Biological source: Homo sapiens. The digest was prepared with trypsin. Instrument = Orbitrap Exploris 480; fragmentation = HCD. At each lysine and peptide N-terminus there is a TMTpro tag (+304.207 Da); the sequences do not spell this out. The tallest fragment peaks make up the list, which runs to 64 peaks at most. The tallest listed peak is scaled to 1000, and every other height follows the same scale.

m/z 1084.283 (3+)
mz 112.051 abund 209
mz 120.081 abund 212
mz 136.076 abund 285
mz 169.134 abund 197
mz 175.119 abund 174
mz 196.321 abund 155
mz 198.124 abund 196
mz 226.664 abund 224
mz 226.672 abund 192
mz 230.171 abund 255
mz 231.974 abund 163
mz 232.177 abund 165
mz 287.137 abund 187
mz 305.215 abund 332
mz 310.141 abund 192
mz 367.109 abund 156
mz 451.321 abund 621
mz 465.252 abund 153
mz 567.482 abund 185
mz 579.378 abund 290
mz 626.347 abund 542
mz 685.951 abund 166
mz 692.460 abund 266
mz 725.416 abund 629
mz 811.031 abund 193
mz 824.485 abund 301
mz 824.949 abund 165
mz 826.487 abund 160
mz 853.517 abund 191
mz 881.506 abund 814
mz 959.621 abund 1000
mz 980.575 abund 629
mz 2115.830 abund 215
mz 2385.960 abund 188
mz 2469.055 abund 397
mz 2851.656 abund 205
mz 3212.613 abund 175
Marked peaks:
* 136.076 = Imm-Y
* 305.215 = cleaved tag
* 310.141 = internal-PPD
* 451.321 = y1
* 579.378 = y2
* 626.347 = b3
* 692.460 = y3
* 725.416 = b4
* 824.485 = b5
* 881.506 = b6
* 959.621 = y6
* 980.575 = b7
Proposed peptides:
  SYAVVGVPPDIM[Oxidation]GIGPAYAIPVALQK (90%)
Modified residues: oxidation on M12 | Molecular formula: C139[13C]14H246N30[15N]4O40S | Explained intensity: 55% | Cleavages seen: 9 of 25 | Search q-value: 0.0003 | Source protein: 3-ketoacyl-CoA thiolase, peroxisomal (ACAA1, P09110) | Protein positions: 306-331 | Protein's organism: Homo sapiens | Precursor neutral mass: 3249.827 Da | Residues whose order the peaks leave open: S1-A3, P8-I20, P21-A23